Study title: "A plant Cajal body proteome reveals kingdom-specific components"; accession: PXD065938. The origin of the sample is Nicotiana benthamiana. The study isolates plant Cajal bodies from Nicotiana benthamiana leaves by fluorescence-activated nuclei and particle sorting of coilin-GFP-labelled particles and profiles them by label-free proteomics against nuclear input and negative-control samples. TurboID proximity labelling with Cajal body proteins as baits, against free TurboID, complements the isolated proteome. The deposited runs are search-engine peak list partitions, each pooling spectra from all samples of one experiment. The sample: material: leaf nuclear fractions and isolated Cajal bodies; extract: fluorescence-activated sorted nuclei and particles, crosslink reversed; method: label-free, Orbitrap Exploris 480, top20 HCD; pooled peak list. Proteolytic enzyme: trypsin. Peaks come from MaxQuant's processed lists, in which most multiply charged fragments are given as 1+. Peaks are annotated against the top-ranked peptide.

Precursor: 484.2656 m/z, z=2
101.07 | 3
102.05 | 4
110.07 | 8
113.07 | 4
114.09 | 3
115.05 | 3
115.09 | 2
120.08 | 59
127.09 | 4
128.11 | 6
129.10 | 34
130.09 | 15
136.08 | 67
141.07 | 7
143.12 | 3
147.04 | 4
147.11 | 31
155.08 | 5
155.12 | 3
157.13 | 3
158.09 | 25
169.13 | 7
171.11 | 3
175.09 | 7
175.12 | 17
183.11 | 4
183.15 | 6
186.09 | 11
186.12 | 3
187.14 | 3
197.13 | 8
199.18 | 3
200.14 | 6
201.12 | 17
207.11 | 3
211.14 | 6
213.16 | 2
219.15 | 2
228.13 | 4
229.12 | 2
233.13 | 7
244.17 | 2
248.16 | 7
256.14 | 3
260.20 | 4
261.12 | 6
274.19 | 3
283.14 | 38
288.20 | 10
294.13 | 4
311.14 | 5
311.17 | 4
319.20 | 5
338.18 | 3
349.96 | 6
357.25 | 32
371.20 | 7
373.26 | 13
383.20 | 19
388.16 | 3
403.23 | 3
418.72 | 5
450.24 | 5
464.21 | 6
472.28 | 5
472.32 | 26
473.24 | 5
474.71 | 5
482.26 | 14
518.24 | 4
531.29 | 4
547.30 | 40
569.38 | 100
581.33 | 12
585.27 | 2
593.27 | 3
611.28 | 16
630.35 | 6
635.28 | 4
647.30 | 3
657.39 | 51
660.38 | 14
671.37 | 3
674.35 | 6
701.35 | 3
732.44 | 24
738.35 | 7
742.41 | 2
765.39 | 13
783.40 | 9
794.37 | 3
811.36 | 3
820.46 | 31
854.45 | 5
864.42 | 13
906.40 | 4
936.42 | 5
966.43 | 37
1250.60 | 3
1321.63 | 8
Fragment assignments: y1 +K (147.11) | y2 +L (260.20) | y3 +P (357.25) | y4 +D (472.28) | y6 +GK (657.39) | y7 +Y (820.46) | b2 +FY (311.14) | b5 +GKD (611.28) | y1-H2O (129.10) | y1-NH3 (130.09) | b5-H2O (593.27) | a2 (283.14) | YGKD internal (464.21) | immonium F (120.08) | immonium Y (136.08)
Ranking:
- FYGKDPLK: high
Mods: none; Calculated monoisotopic mass: 966.5175 Da; Mass error: -0.8 ppm; Matched intensity: 36%; Backbone bonds with an ion: 6 of 7; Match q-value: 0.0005; From protein: Aldehyde dehydrogenase-like (LOC107802760, A0AC58TTR4); Residues the ladder does not order: G3-K4